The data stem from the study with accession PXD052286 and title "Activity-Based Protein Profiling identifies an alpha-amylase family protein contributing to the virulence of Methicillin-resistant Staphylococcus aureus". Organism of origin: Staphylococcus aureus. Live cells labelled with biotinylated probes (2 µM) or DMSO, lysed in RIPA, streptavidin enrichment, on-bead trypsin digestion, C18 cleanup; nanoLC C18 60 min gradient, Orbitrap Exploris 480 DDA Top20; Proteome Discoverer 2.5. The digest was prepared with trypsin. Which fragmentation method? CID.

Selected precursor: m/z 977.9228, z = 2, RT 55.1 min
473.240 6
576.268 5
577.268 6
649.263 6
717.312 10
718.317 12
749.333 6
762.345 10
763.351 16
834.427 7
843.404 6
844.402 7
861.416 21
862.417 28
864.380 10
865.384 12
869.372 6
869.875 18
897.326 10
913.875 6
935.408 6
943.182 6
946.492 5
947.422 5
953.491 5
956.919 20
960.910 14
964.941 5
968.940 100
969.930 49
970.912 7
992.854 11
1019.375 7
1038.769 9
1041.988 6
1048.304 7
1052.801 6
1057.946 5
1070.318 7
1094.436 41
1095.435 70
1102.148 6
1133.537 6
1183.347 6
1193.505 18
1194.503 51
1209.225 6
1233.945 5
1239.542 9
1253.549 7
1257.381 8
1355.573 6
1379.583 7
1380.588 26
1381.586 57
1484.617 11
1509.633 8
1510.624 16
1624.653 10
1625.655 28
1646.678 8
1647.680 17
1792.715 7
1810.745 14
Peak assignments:
m/z 1094.436: y8
m/z 861.416: b7
m/z 1193.505: y9
m/z 717.312: y5
m/z 762.345: b6
m/z 864.380: y6
m/z 1379.583: y10
m/z 843.404: b7-18
m/z 473.240: y3
m/z 576.268: b5
Possible sequences: {"AFIDEWVDDFDEYYK": 0.90}
PTMs: none; Molecular formula: C93H119N17O30; Precursor mass error: +0.1 ppm; Intensity explained: 14%; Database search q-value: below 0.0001; Protein's organism: Staphylococcus aureus; Measured neutral mass: 1953.831 Da